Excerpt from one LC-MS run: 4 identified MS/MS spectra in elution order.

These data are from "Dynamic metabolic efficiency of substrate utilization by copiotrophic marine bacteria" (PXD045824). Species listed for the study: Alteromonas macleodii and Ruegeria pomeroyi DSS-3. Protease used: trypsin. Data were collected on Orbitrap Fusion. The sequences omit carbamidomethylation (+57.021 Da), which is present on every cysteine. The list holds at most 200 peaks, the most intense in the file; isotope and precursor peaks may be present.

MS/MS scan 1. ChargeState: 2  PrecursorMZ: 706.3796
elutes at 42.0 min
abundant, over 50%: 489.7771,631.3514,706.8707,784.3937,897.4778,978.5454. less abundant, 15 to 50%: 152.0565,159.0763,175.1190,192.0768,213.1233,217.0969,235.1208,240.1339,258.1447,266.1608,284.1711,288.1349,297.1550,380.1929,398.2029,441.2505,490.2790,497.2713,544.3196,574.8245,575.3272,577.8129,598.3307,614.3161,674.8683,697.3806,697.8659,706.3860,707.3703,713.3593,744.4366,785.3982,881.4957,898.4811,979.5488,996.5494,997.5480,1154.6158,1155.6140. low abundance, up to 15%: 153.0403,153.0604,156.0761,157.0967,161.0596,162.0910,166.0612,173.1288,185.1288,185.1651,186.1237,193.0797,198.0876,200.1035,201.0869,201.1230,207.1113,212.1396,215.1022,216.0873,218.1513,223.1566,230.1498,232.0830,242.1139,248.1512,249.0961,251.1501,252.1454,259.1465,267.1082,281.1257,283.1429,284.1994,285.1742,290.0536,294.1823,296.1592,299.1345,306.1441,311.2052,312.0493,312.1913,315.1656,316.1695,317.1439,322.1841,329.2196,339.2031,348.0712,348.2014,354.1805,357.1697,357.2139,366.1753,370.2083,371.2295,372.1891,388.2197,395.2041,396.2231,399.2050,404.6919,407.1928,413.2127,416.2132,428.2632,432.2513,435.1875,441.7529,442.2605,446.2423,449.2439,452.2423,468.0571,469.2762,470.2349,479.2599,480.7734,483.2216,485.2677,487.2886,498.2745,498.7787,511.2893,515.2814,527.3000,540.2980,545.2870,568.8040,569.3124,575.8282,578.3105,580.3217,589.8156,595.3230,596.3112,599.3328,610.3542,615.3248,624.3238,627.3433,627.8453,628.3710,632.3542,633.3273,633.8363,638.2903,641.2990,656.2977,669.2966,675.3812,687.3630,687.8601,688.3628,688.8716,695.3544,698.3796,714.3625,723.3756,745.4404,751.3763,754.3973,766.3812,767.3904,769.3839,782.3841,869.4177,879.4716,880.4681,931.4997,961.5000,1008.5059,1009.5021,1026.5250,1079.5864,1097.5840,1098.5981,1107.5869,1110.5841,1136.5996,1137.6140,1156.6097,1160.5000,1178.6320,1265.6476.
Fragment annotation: 157.0967 internal GV; 159.0763 b2; 173.1288 internal TV-CO; 185.1288 internal IA; 186.1237 internal GK; 201.1230 internal TV; 230.1498 a3; 240.1339 b3-H2O; 249.0961 internal EH-H2O; 258.1447 b3; 259.1465 b3 iso1; 266.1608 y2-H2O; 267.1082 internal EH; 284.1711 y2; 285.1742 y2 iso1; 297.1550 b4-H2O; 315.1656 b4; 316.1695 b4 iso1; 357.2139 internal VGTV; 371.2295 internal GTVI; 372.1891 internal ADGK; 388.2197 a5; 395.2041 y3-H2O; 398.2029 b5-H2O; 399.2050 b5-H2O iso1; 413.2127 y3; 416.2132 b5; 449.2439 y8++; 487.2886 a6; 497.2713 b6-H2O; 498.2745 b6-H2O iso1; 515.2814 b6; 540.2980 y10-H2O++; 568.8040 y11-H2O++; 577.8129 y11++; 578.3105 y11++ iso1; 580.3217 y5-H2O; 598.3307 y5; 599.3328 y5 iso1; 610.3542 b7-H2O; 624.3238 b13-H2O++; 627.3433 y12++; 627.8453 y12++ iso1; 628.3710 b7; 633.3273 b13++; 697.3806 p-H2O++; 697.8659 p-NH3++; 713.3593 y6; 714.3625 y6 iso1; 766.3812 y7-H2O; 767.3904 y7-H2O iso1; 784.3937 y7; 785.3982 y7 iso1; 879.4716 y8-H2O; 880.4681 y8-H2O iso1; 897.4778 y8; 898.4811 y8 iso1; 996.5494 y9; 997.5480 y9 iso1; 1079.5864 y10-H2O; 1097.5840 y10; 1110.5841 b12-H2O; 1136.5996 y11-H2O; 1154.6158 y11; 1155.6140 y11 iso1; 1156.6097 y11 iso2; 1265.6476 b13
Match: TGVGTVIADGKEHK, probability 99%
Modifications: none | Error: -1.4 ppm | From protein: 3-oxoadipate CoA-succinyl transferase, alpha subunit (dxnG, Q5LNX1) | Protein's organism: Ruegeria pomeroyi

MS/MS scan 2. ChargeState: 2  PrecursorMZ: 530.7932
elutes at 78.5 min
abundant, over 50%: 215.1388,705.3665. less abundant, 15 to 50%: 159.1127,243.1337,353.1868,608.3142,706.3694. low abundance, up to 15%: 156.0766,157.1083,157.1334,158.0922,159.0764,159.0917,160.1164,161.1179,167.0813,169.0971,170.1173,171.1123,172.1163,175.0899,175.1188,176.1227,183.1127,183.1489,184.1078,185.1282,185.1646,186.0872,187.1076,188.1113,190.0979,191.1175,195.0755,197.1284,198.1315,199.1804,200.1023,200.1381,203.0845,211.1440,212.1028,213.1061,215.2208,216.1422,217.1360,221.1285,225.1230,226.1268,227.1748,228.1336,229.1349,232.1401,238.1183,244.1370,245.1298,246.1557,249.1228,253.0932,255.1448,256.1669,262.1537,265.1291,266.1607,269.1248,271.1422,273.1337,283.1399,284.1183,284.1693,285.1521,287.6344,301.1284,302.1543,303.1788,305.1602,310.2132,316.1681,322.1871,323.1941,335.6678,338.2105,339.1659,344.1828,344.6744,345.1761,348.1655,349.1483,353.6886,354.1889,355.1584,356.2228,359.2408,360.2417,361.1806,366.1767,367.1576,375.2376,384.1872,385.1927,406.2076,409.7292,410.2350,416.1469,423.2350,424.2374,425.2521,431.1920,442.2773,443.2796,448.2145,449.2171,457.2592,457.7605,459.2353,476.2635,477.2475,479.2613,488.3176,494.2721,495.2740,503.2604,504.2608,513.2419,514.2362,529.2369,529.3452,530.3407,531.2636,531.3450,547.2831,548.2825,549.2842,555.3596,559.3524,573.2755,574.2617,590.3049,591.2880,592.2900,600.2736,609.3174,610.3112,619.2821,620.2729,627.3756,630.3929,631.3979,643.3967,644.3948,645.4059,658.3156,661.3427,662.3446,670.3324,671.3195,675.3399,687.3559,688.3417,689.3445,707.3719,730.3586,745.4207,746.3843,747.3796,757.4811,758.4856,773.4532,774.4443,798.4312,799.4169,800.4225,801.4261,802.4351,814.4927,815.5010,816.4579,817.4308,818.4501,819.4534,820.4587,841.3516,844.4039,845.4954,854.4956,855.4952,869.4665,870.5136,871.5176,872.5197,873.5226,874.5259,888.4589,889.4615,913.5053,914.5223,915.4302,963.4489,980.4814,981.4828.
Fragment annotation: 157.1083 y1-H2O; 158.0922 y1-NH3; 175.1188 y1; 176.1227 y1 iso1; 183.1489 internal LP-CO; 184.1078 internal PN-CO; 186.0872 internal NA; 199.1804 internal LL-CO; 211.1440 internal LP; 212.1028 internal PN; 213.1061 internal PN iso1; 215.1388 a2; 216.1422 a2 iso1; 221.1285 internal TF-CO; 225.1230 b2-H2O; 226.1268 b2-H2O iso1; 227.1748 internal LL; 243.1337 b2; 244.1370 b2 iso1; 249.1228 internal TF; 283.1399 internal PNA; 305.1602 y2-NH3; 322.1871 y2; 338.2105 b3-H2O; 344.1828 y6-H2O++; 344.6744 y6-NH3++; 345.1761 y6-NH3++ iso1; 353.1868 y6++; 353.6886 y6++ iso1; 354.1889 y6++ iso2; 384.1872 internal PNAT; 385.1927 internal PNAT iso1; 406.2076 y3-NH3; 409.7292 y7++; 410.2350 y7++ iso1; 423.2350 y3; 424.2374 y3 iso1; 476.2635 y4-H2O; 477.2475 y4-NH3; 494.2721 y4; 495.2740 y4 iso1; 590.3049 y5-H2O; 591.2880 y5-NH3; 592.2900 y5-NH3 iso1; 608.3142 y5; 609.3174 y5 iso1; 687.3559 y6-H2O; 688.3417 y6-NH3; 689.3445 y6-NH3 iso1; 705.3665 y6; 706.3694 y6 iso1; 707.3719 y6 iso2; 801.4261 y7-NH3; 802.4351 y7-NH3 iso1; 818.4501 y7; 819.4534 y7 iso1; 820.4587 y7 iso2
Match: ELLPNATFR, probability 90%
Modifications: none | Error: +0.5 ppm

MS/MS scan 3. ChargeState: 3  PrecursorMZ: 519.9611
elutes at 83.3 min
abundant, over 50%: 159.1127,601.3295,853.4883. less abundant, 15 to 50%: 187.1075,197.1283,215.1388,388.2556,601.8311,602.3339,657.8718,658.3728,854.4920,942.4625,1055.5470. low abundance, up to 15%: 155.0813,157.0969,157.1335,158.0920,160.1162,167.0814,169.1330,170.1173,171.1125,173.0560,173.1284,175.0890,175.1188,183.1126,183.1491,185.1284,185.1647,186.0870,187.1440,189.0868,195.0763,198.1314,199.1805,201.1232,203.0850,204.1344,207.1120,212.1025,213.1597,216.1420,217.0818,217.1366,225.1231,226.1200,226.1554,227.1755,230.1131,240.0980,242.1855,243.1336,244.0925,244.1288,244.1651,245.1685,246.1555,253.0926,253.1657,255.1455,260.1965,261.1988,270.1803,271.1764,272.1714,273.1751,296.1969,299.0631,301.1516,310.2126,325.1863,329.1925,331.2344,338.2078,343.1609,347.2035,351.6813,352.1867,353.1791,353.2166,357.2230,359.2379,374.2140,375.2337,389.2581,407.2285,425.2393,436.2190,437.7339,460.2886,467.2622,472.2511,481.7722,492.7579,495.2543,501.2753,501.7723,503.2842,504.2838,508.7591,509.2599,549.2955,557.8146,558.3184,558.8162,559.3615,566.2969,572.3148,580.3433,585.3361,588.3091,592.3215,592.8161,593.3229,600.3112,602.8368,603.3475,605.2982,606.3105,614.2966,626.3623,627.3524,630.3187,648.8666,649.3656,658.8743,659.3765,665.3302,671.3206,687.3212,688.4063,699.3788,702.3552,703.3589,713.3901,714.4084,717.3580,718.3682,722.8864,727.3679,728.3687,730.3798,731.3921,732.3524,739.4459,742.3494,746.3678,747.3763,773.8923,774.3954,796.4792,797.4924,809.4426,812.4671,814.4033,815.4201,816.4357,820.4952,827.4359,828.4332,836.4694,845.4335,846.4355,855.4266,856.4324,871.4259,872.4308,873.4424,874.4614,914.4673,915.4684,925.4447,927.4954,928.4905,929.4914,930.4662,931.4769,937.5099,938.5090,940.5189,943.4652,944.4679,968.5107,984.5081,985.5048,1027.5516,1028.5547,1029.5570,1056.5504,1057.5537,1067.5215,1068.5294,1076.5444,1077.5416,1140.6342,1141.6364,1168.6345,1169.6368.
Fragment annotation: 215.1388 a2; 216.1420 a2 iso1; 225.1231 b2-H2O; 242.1855 y2-H2O; 243.1336 b2; 244.0925 internal DGA; 260.1965 y2; 261.1988 y2 iso1; 331.2344 y3; 338.2078 b3-H2O; 343.1609 internal DQV; 357.2230 internal SLR; 388.2556 y4; 389.2581 y4 iso1; 425.2393 b4-H2O; 472.2511 internal SLRD; 492.7579 y9-NH3++; 501.2753 y9++; 501.7723 y9++ iso1; 503.2842 y5; 504.2838 y5 iso1; 549.2955 y10-NH3++; 557.8146 y10++; 558.3184 y10++ iso1; 558.8162 y10++ iso2; 592.3215 y11-H2O++; 592.8161 y11-NH3++; 593.3229 y11-NH3++ iso1; 601.3295 y11++; 601.8311 y11++ iso1; 602.3339 y11++ iso2; 602.8368 y11++ iso3; 648.8666 y12-H2O++; 649.3656 y12-H2O++ iso1; 657.8718 y12++; 658.3728 y12++ iso1; 658.8743 y12++ iso2; 659.3765 y12++ iso3; 713.3901 y7-NH3; 714.4084 y13++; 809.4426 b7-H2O; 845.4335 y8; 846.4355 y8 iso1; 937.5099 b8-H2O; 938.5090 b8-H2O iso1; 984.5081 y9-NH3; 985.5048 y9-NH3 iso1
Match: ELISLRDQVDGAIK picked at isotope +1, probability 90% or IGVLVAMKGGDEALGK, probability 5%
Different peptides fit this precursor.
Modifications: none
Probable second peptide in the scan: GAGITQLASAHHDLPGFEPR [z=4] - 175.1188 y1; 186.0870 b3; 272.1714 y2; 702.3552 y6; 930.4662 y8; 1067.5215 y9

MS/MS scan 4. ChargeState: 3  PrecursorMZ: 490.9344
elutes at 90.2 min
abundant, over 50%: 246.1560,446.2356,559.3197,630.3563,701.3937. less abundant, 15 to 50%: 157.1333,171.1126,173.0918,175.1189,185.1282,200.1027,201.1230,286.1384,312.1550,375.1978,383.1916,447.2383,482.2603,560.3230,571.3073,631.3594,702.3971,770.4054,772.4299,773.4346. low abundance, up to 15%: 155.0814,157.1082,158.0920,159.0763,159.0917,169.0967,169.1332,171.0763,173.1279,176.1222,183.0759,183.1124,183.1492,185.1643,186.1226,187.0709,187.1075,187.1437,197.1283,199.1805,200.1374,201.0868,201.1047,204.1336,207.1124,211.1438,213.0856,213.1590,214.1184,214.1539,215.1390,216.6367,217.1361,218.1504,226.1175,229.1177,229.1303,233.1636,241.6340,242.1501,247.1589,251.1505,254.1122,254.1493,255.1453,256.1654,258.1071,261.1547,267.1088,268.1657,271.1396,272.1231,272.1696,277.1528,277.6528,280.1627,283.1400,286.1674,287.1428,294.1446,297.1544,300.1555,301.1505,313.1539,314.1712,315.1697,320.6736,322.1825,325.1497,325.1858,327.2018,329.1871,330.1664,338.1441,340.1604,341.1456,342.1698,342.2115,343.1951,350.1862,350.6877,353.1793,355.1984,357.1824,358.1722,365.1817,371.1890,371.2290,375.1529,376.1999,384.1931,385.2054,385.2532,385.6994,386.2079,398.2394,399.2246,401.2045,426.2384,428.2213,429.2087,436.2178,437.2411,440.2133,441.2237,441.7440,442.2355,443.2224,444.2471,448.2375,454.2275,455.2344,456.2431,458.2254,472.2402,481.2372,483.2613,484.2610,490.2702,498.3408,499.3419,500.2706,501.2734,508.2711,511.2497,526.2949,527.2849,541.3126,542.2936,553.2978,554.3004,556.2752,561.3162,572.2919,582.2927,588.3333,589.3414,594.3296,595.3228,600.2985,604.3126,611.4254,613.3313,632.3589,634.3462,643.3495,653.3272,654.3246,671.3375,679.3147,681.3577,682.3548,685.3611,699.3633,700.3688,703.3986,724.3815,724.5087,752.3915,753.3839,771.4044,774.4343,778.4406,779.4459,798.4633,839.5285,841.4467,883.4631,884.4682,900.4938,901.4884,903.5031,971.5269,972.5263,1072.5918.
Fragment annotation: 155.0814 internal TA-H2O; 157.1082 y1-H2O; 157.1333 internal AL-CO; 158.0920 y1-NH3; 159.0763 internal AD-CO; 171.1126 b2; 173.0918 internal TA; 175.1189 y1; 176.1222 y1 iso1; 183.0759 internal AE-H2O; 185.1282 internal AL; 187.0709 internal AD; 187.1437 internal LT-CO; 197.1283 internal LT-H2O; 200.1027 internal AQ; 201.0868 internal AE; 201.1047 internal AQ iso1; 201.1230 internal DL-CO; 214.1184 internal AAA; 215.1390 internal LT; 229.1177 internal DL; 229.1303 y2-NH3; 246.1560 y2; 247.1589 y2 iso1; 254.1122 internal AEA-H2O; 256.1654 internal AAL; 271.1396 internal AQA; 272.1231 internal AEA; 280.1627 y5++; 283.1400 internal TAQ-H2O; 286.1384 b3; 287.1428 b3 iso1; 300.1555 internal ADL; 301.1505 internal TAQ; 312.1550 internal DLT-H2O; 314.1712 internal LAE; 327.2018 internal AAAL; 330.1664 internal DLT; 358.1722 y3-NH3; 371.2290 a4; 375.1978 y3; 376.1999 y3 iso1; 385.2054 internal ALAE; 399.2246 b4; 401.2045 internal ADLT; 428.2213 y4-H2O; 429.2087 y4-NH3; 441.7440 y9-H2O++; 442.2355 y9-NH3++; 446.2356 y4; 447.2383 y4 iso1; 448.2375 y4 iso2; 482.2603 b5-H2O; 483.2613 b5-H2O iso1; 484.2610 b5-H2O iso2; 500.2706 b5; 501.2734 b5 iso1; 541.3126 y5-H2O; 542.2936 y5-NH3; 553.2978 b6-H2O; 554.3004 b6-H2O iso1; 559.3197 y5; 560.3230 y5 iso1; 571.3073 b6; 613.3313 y6-NH3; 630.3563 y6; 631.3594 y6 iso1; 632.3589 y6 iso2; 681.3577 b7-H2O; 682.3548 b7-H2O iso1; 699.3633 b7; 700.3688 b7 iso1; 701.3937 y7; 702.3971 y7 iso1; 703.3986 y7 iso2; 752.3915 b8-H2O; 753.3839 b8-NH3; 770.4054 b8; 771.4044 b8 iso1; 772.4299 y8; 773.4346 y8 iso1; 774.4343 y8 iso2; 841.4467 b9; 883.4631 y9-NH3; 884.4682 y9-NH3 iso1; 900.4938 y9; 971.5269 y10; 972.5263 y10 iso1
Match: VADLTAQAAALAEAR, probability 99%
Modifications: none | Error: -1.7 ppm | From protein: YicC family protein (SPO1944, Q5LS26) | Protein's organism: Ruegeria pomeroyi
Probable second peptide in the scan: AADLILIPR [z=2] - 258.1071 b3; 272.1696 y2; 385.2532 y3; 498.3408 y4; 611.4254 y5; 724.5087 y6; 839.5285 y7